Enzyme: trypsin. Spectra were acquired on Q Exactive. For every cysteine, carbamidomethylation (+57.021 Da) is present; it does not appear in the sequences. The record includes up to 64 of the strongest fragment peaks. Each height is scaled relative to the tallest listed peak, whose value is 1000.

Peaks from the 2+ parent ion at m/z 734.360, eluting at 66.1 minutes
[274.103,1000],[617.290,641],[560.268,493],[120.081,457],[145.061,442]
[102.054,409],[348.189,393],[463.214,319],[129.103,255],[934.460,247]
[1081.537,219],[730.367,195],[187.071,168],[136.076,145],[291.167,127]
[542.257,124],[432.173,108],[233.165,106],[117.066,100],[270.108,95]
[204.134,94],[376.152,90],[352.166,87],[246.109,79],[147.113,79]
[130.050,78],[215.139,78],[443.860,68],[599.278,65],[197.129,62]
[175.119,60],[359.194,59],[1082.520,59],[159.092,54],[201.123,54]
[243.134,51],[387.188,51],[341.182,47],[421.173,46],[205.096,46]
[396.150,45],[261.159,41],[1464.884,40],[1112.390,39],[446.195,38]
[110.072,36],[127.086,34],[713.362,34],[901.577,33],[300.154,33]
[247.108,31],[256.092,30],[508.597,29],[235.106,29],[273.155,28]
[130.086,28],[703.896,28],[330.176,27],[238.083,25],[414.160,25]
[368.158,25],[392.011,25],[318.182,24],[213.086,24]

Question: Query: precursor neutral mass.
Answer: Evaluating 2 × (m/z − 1.00728) gives 1466.705 Da.

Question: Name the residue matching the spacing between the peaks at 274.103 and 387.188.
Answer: Gap: 113.085 | Match: leucine or isoleucine (L/I) | Residue mass: 113.084

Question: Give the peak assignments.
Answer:
147.113,y1 +K
204.134,y2 +G
291.167,y3 +S
348.189,y4 +G
463.214,y5 +N[Deamidated]
560.268,y6 +P
617.290,y7 +G
730.367,y8 +L
934.460,y10 +GF
1081.537,y11 +F
145.061,b2 +SG
274.103,b3 +E
387.188,b4 +I
129.103,y1-H2O
130.086,y1-NH3
273.155,y3-H2O
330.176,y4-H2O
542.257,y6-H2O
599.278,y7-H2O
256.092,b3-H2O
117.066,a2
246.109,a3
359.194,a4
187.071,internal-GE
205.096,internal-FG
213.086,internal-PN[Deamidated]
215.139,internal-EI-CO
233.165,internal-IF-CO
243.134,internal-EI
261.159,internal-IF
270.108,internal-GPN[Deamidated]
300.154,internal-GEI
318.182,internal-IFG
352.166,internal-FGF
414.160,internal-PN[Deamidated]GSG
102.054,immonium E
120.081,immonium F

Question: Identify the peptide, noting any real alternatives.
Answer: SGEIFGFLGPN[Deamidated]GSGK
Confidence in the match: very strong, 99%
Could also be: n/a